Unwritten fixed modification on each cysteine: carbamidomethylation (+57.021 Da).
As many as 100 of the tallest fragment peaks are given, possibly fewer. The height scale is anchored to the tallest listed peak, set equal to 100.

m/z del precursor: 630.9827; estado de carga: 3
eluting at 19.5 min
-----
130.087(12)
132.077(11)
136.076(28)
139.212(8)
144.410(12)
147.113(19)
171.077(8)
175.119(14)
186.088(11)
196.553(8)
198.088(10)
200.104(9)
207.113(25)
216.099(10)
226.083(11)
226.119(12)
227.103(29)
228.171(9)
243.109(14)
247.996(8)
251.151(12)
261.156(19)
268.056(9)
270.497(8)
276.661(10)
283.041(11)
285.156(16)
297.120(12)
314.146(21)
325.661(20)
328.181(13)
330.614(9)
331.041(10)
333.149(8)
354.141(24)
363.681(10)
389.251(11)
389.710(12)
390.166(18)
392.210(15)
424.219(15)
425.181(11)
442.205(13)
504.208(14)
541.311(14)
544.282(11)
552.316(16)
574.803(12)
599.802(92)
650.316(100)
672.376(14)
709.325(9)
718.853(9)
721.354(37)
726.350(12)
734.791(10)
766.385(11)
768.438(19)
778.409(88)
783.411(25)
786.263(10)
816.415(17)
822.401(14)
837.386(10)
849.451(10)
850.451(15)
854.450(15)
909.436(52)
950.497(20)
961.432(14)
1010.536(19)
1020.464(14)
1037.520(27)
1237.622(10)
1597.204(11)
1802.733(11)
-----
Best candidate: KVGQQNQAQSTAPEYNK (firm, 99%)
Modified residues: none
Elemental formula: C79H127N25O29
Monoisotopic mass: 1889.9232 Da
Precursor mass error: +1.6 ppm
Explained intensity: 38%
Bonds covered: 12 of 16
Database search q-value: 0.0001
From protein: Far upstream element (FUSE) binding protein 3 (FUBP3, A0A671YSK0)
Location: 491-507
Organism: Sparus aurata
Peak annotations:
y1 147.11
y2 261.16
y3 424.22
y5 650.32
y5^2 325.66
y6 721.35
y7 822.40
y8 909.44
b2 228.17
b5 541.31
b6^2 328.18
b7 783.41
b7^2 392.21
b8 854.45
y1-NH3 130.09
y9-NH3 1020.46
b7-NH3 766.39
internal-VGQ 285.16
internal-GQQ 314.15
internal-PEY 390.17
internal-QNQA 442.21
internal-PEYN 504.21
Y immonium 136.08

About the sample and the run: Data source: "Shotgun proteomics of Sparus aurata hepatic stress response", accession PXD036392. Sampled organism(s): Sparus aurata. Sample conditions: material: liver; trial: overcrowding; time: 54 days. Digested with trypsin. These spectra were measured on Q Exactive.